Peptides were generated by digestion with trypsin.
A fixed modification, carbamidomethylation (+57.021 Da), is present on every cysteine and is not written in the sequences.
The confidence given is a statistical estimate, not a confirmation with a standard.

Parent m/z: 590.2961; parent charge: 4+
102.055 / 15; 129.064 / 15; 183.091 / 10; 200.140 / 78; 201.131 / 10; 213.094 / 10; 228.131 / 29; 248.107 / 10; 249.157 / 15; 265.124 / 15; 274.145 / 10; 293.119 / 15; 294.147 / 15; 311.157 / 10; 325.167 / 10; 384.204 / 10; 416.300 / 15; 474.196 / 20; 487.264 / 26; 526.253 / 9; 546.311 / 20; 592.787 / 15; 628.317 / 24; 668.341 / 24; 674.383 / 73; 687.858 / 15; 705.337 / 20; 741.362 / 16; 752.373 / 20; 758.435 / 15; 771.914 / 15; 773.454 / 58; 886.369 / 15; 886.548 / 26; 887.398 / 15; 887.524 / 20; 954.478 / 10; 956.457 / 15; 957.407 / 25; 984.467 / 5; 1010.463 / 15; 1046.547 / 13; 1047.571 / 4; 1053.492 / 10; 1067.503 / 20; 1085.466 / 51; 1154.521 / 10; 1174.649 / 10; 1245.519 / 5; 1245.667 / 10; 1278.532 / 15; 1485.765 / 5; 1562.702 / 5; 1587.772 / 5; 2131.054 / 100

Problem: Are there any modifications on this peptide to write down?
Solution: No, there is none to report.

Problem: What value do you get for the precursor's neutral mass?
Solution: 2357.155 Da; that is (m/z − 1.00728) times 4.

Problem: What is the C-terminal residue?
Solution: Lysine (K).

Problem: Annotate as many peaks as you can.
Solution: 416.300 = y3 +LRK, 674.383 = y5 +EE, 773.454 = y6 +V, 886.548 = y7 +L, 1046.547 = y8 +C, 1245.667 = y10 +AQ, 687.858 = y11(2+) +E, 752.373 = y12(2+) +E, 2131.054 = y17, 228.131 = b2 +NI, 628.317 = b5 +EDR, 984.467 = b8 +VQE, 592.787 = b10(2+) +EA, 1485.765 = y12-H2O, 200.140 = a2, 102.055 = Imm-E

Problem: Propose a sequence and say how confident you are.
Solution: NIEDRVQEEAQCLVEELRK (confident)

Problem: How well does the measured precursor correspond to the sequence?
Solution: Theory gives m/z 590.2984; the error is then -3.9 ppm.

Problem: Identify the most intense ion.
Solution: The signal at m/z 2131.054 is annotated y17: the last 17 residues (EDRVQEEAQCLVEELRK), charge 1+.

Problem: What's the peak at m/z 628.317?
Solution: The peak at m/z 628.317 is b5: the first 5 residues (NIEDR), charge 1+.

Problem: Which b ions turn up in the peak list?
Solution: b2, b5, b8 and b10.